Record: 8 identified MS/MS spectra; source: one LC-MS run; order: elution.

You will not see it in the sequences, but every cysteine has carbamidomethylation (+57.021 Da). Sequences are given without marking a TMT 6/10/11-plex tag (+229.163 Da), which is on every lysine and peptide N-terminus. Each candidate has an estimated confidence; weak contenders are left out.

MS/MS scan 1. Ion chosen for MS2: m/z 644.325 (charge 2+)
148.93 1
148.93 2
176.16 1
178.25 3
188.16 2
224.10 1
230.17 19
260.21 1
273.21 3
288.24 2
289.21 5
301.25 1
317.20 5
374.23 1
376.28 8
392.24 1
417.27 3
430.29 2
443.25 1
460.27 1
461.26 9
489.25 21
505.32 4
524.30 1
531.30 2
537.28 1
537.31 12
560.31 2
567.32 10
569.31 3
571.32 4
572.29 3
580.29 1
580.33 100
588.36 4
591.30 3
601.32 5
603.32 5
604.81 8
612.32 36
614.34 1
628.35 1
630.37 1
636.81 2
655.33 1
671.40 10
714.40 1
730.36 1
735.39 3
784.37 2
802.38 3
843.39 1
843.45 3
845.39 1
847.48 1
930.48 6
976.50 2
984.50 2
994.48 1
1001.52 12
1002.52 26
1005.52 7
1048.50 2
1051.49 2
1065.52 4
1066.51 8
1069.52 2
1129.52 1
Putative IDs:
  SGDM(ox)M(ox)EK, probable
Peak identities:
376.28: y1
505.32: y2
317.20: b1
374.23: b2
489.25: b3
588.36: y3-CH4SO
735.39: y4-CH4SO
572.29: b4-CH4SO
289.21: a1
461.26: a3
612.32: precursor-CH4SO 2+
230.17: whole tag

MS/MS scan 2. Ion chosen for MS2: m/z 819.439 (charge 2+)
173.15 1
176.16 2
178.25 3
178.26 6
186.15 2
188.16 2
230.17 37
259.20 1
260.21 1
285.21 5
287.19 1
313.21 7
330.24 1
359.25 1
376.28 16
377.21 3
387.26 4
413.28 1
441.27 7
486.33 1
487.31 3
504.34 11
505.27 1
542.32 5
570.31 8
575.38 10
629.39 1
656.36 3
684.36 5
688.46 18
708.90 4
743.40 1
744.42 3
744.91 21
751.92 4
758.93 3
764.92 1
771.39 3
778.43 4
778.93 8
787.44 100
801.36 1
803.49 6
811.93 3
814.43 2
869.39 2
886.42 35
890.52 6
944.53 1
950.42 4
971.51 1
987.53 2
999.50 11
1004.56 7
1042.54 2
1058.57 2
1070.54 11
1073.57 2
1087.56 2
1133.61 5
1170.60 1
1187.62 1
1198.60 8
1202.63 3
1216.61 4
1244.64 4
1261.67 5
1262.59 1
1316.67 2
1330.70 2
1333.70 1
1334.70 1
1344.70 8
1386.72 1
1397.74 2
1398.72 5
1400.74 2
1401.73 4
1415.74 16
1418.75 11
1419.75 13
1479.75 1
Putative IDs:
  M(ox)QENSDLAQK, secure
Peak identities:
376.28: y1
504.34: y2
575.38: y3
688.46: y4
803.49: y5
890.52: y6
1004.56: y7
1133.61: y8
1261.67: y9
377.21: b1
505.27: b2
950.42: b6
1262.59: b9
359.25: y1-NH3
486.33: y2-H2O
487.31: y2-NH3
987.53: y7-NH3
1244.64: y9-NH3
441.27: b2-CH4SO
570.31: b3-CH4SO
684.36: b4-CH4SO
771.39: b5-CH4SO
886.42: b6-CH4SO
999.50: b7-CH4SO
1070.54: b8-CH4SO
1198.60: b9-CH4SO
787.44: precursor-CH4SO 2+
230.17: whole tag

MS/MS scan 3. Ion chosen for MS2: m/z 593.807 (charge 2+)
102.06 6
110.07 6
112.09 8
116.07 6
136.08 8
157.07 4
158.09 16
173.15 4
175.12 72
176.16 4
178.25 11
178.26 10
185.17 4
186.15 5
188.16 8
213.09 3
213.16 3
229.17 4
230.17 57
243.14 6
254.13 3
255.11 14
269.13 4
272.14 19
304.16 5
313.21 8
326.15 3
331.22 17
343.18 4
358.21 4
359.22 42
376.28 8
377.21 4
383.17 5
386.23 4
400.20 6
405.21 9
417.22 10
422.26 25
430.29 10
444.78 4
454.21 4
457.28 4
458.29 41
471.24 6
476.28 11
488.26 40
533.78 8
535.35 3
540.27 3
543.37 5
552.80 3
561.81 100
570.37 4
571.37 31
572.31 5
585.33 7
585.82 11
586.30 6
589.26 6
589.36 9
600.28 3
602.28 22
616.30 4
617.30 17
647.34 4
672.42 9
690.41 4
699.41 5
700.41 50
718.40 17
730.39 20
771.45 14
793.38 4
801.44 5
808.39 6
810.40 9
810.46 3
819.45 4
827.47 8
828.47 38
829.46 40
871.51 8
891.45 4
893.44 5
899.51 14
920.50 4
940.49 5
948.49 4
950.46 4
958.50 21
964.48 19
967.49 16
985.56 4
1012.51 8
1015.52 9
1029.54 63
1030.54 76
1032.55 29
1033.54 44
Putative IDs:
  M(ox)YIETER, probable
Peak identities:
175.12: y1
304.16: y2
405.21: y3
647.34: y5
810.40: y6
377.21: b1
540.27: b2
158.09: y1-NH3
793.38: y6-NH3
476.28: b2-CH4SO
589.36: b3-CH4SO
718.40: b4-CH4SO
819.45: b5-CH4SO
948.49: b6-CH4SO
561.81: precursor-CH4SO 2+
102.06: immonium E
112.09: immonium R-NH3
136.08: immonium Y
230.17: whole tag
Another precursor seems to contribute: EVIEAGANR [z=2] - y4 417.22, b2 458.29, y5 488.26, b3 571.37, y6 617.30, b4 700.41, y7 730.39, b5 771.45, b6 828.47, y8 829.46, b7 899.51

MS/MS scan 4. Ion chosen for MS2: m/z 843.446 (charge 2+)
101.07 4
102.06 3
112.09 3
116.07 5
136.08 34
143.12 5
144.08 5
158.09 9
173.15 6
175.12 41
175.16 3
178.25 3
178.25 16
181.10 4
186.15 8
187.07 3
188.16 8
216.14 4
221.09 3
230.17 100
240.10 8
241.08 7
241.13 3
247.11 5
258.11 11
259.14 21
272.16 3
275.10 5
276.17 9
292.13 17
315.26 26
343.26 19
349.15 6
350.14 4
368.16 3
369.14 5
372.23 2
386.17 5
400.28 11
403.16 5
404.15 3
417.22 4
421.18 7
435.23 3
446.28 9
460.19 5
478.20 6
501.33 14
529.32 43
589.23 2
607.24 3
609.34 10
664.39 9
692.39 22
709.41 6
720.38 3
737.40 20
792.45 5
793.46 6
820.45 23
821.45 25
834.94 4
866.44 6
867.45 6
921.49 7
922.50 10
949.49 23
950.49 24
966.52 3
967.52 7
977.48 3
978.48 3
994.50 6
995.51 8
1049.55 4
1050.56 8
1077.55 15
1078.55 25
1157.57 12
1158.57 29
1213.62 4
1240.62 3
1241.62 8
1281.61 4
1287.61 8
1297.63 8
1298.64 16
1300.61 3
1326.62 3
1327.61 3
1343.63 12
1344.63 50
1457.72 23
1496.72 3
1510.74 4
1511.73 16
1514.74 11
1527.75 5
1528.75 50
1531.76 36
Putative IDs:
  LGEYQEQYGITR, secure
Peak identities:
175.12: y1
276.17: y2
446.28: y4
609.34: y5
737.40: y6
866.44: y7
994.50: y8
1157.57: y9
1343.63: y11
343.26: b1
400.28: b2
529.32: b3
692.39: b4
820.45: b5
949.49: b6
1077.55: b7
1240.62: b8
1297.63: b9
158.09: y1-NH3
259.14: y2-NH3
372.23: y3-NH3
720.38: y6-NH3
977.48: y8-NH3
315.26: a1
501.33: a3
664.39: a4
792.45: a5
921.49: a6
1049.55: a7
272.16: internal GIT
349.15: internal QYG
350.14: internal GEY
368.16: internal QEQ-H2O
386.17: internal QEQ
403.16: internal EYQ-H2O
421.18: internal EYQ
435.23: internal YGIT
478.20: internal GEYQ
101.07: immonium Q
102.06: immonium E
112.09: immonium R-NH3
136.08: immonium Y
230.17: whole tag
821.45: b5 iso1
867.45: y7 iso1
950.49: b6 iso1
978.48: y8-NH3 iso1

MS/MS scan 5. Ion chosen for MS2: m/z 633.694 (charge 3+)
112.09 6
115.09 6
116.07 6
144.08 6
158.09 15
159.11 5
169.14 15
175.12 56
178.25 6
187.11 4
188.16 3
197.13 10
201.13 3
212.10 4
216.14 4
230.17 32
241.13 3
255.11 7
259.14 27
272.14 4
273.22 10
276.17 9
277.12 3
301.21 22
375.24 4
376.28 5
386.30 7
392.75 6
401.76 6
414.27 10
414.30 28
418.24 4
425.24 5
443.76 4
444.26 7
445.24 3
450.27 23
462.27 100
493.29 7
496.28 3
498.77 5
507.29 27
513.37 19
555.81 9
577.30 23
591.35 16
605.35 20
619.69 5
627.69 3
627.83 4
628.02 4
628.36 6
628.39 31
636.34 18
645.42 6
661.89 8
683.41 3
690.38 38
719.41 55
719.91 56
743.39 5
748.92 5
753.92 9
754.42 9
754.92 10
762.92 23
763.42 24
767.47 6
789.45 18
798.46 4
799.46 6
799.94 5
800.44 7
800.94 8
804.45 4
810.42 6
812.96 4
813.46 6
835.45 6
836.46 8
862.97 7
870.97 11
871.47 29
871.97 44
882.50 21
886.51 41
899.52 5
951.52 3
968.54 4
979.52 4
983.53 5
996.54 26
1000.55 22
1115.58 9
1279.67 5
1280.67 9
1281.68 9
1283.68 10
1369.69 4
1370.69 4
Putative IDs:
  AIVDRDNPVIDSVTR, secure
Peak identities:
175.12: y1
276.17: y2
375.24: y3
462.27: y4
577.30: y5
690.38: y6
789.45: y7
886.51: y8
443.76: y8 2+
1000.55: y9
1115.58: y10
636.34: y11 2+
743.39: y13 2+
799.94: y14 2+
301.21: b1
414.30: b2
513.37: b3
628.39: b4
392.75: b5 2+
899.52: b6
450.27: b6 2+
507.29: b7 2+
555.81: b8 2+
605.35: b9 2+
661.89: b10 2+
719.41: b11 2+
762.92: b12 2+
158.09: y1-NH3
259.14: y2-NH3
444.26: y4-H2O
445.24: y4-NH3
983.53: y9-NH3
627.83: y11-NH3 2+
1369.69: y12-NH3
767.47: b5-NH3
882.50: b6-NH3
996.54: b7-NH3
498.77: b7-NH3 2+
753.92: b12-H2O 2+
273.22: a1
386.30: a2
627.69: precursor-H2O 3+
628.02: precursor-NH3 3+
159.11: internal SV-CO
169.14: internal PV-CO
187.11: internal SV
197.13: internal PV
201.13: internal VT
212.10: internal NP
272.14: internal DR
425.24: internal PVID
112.09: immonium R-NH3
230.17: whole tag
628.36: precursor-NH3 3+ iso1
719.91: b11 2+ iso1
754.42: b12-H2O 2+ iso1
754.92: b12-H2O 2+ iso2
763.42: b12 2+ iso1
800.44: y14 2+ iso1
800.94: y14 2+ iso2
1370.69: y12-NH3 iso1

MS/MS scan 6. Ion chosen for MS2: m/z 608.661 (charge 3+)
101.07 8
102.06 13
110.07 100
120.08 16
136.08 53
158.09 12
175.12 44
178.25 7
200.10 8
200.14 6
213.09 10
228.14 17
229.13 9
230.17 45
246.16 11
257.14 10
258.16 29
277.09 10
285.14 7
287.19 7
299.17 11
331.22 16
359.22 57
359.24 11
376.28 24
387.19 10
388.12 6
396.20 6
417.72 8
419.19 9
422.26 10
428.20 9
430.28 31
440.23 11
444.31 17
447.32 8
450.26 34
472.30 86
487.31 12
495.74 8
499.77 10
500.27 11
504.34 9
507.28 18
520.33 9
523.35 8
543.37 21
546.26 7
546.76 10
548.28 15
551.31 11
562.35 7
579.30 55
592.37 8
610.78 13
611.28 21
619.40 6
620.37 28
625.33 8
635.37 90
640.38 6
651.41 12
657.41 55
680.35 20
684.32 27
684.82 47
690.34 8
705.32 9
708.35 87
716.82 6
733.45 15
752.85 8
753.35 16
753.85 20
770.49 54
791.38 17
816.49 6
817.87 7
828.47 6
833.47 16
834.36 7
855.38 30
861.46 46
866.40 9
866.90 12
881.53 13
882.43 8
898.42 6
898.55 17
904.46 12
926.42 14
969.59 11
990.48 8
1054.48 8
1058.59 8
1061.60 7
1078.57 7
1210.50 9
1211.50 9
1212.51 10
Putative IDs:
  GYEEM(ox)AQLNLAIAR, secure
Peak identities:
175.12: y1
246.16: y2
359.24: y3
430.28: y4
543.37: y5
657.41: y6
770.49: y7
898.55: y8
969.59: y9
287.19: b1
450.26: b2
579.30: b3
708.35: b4
855.38: b5
926.42: b6
1054.48: b7
158.09: y1-NH3
229.13: y2-NH3
640.38: y6-NH3
881.53: y8-NH3
690.34: b4-H2O
791.38: b5-CH4SO
990.48: b7-CH4SO
422.26: a2
551.31: a3
680.35: a4
898.42: a6
299.17: internal NLA
101.07: immonium Q
102.06: immonium E
136.08: immonium Y
230.17: whole tag

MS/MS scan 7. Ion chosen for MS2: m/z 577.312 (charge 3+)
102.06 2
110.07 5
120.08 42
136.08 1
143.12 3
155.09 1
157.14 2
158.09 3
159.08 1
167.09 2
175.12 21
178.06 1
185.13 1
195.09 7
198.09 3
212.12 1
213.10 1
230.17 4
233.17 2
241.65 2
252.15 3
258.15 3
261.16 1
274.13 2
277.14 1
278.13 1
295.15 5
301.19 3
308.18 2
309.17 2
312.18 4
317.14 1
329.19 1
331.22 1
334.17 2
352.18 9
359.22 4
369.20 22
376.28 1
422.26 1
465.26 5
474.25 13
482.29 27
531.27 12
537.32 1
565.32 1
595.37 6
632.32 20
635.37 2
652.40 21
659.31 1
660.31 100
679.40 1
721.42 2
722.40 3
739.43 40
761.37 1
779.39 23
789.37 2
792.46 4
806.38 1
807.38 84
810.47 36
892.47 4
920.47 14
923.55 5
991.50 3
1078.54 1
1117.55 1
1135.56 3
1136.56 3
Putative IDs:
  EDGEFLASGIIGHR, secure
Peak identities:
175.12: y1
312.18: y2
369.20: y3
482.29: y4
241.65: y4 2+
595.37: y5
652.40: y6
739.43: y7
810.47: y8
923.55: y9
359.22: b1
474.25: b2
531.27: b3
660.31: b4
807.38: b5
920.47: b6
991.50: b7
1078.54: b8
1135.56: b9
158.09: y1-NH3
295.15: y2-NH3
352.18: y3-NH3
465.26: y4-NH3
635.37: y6-NH3
721.42: y7-H2O
722.40: y7-NH3
792.46: y8-H2O
789.37: b5-H2O
1117.55: b9-H2O
331.22: a1
632.32: a4
779.39: a5
892.47: a6
157.14: internal LA-CO
159.08: internal AS
167.09: internal GH-CO
185.13: internal LA
195.09: internal GH
233.17: internal FL-CO
258.15: internal SGI
261.16: internal FL
308.18: internal IGH
329.19: internal LASG
102.06: immonium E
110.07: immonium H
120.08: immonium F
230.17: whole tag
1136.56: b9 iso1

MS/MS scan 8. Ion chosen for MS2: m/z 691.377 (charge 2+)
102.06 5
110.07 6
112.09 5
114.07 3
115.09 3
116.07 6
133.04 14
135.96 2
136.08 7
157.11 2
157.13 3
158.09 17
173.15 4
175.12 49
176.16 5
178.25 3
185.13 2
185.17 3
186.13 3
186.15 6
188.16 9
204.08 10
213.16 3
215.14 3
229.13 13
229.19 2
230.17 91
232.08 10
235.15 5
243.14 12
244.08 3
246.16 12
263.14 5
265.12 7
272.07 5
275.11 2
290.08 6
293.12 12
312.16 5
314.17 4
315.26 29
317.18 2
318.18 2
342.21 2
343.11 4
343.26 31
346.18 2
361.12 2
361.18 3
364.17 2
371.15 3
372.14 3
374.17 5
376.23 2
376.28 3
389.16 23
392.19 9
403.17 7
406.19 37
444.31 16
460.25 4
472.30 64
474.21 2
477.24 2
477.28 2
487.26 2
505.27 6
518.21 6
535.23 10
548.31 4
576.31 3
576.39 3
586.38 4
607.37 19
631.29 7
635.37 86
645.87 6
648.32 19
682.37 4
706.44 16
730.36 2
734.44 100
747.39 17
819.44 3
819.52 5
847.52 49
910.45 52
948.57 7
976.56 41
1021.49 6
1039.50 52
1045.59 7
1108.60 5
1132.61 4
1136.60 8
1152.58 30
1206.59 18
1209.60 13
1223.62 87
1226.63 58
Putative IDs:
  LEYVLECAR, secure
Peak identities:
175.12: y1
246.16: y2
406.19: y3
535.23: y4
648.32: y5
747.39: y6
910.45: y7
1039.50: y8
343.26: b1
472.30: b2
635.37: b3
734.44: b4
847.52: b5
976.56: b6
1136.60: b7
157.11: y1-H2O
158.09: y1-NH3
229.13: y2-NH3
389.16: y3-NH3
518.21: y4-NH3
631.29: y5-NH3
730.36: y6-NH3
1021.49: y8-H2O
315.26: a1
444.31: a2
607.37: a3
706.44: a4
819.52: a5
948.57: a6
1108.60: a7
682.37: precursor-H2O 2+
185.17: internal VL-CO
204.08: internal CA-CO
213.16: internal VL
215.14: internal LE-CO
232.08: internal CA
235.15: internal YV-CO
243.14: internal LE
263.14: internal YV
265.12: internal EY-CO
272.07: internal EC-H2O
275.11: internal EY-H2O
290.08: internal EC
293.12: internal EY
342.21: internal VLE
343.11: internal ECA-H2O
361.12: internal ECA
374.17: internal EYV-H2O
376.23: internal YVL
392.19: internal EYV
403.17: internal LEC
474.21: internal LECA
505.27: internal EYVL
102.06: immonium E
112.09: immonium R-NH3
133.04: immonium C(cam)
136.08: immonium Y
230.17: whole tag

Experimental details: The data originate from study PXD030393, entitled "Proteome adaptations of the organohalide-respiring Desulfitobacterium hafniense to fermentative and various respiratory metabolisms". The sample material stems from Desulfitobacterium hafniense DCB-2. Experimental condition: strain: DCB-2; material: cells; extract: OFF-Gel peptide fraction; fraction: 02. Proteins were digested with trypsin. Setup: Orbitrap Fusion Lumos, HCD.